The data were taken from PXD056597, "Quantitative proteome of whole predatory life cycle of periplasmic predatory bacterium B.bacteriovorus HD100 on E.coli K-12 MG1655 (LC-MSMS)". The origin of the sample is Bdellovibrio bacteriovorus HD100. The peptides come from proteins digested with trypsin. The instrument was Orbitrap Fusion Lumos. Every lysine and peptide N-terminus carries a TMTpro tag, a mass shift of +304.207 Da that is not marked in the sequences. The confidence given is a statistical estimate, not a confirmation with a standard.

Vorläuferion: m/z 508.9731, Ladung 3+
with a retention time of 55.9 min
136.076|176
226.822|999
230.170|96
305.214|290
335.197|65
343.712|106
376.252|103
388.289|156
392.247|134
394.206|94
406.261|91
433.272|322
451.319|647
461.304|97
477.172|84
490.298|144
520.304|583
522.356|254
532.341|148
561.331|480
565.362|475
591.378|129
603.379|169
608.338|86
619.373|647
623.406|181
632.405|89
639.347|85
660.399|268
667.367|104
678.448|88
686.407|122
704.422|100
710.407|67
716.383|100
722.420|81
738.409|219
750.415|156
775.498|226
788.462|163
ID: SQVMPINK
Assignment confidence: almost certain, 99%
Next best: none close
Mods: only the fixed ones; Chemical formula: C55[13C]14H119N13[15N]4O18S; Theoretical neutral mass: 1523.8991 Da; Mass error: -1.1 ppm; Share of listed intensity explained: 40%; Bonds covered: 7 of 7; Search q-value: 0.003; Taxon: Bdellovibrio bacteriovorus; Precursor neutral mass: 1523.897 Da; Order not fixed by the main ion series: none
Interpreted peaks: {"y1": 451.319, "y2": 565.362, "y3": 678.448, "y4": 775.498, "b1": 392.247, "b2": 520.304, "b3": 619.373, "b4": 750.415, "a3": 591.378, "a4": 722.420, "intact tag": 305.214}
Probably co-isolated: AQGVQLTAK (3+, m/z 508.65): y2 522.356, b3 561.331, y3 623.406, b4 660.399, b5 788.462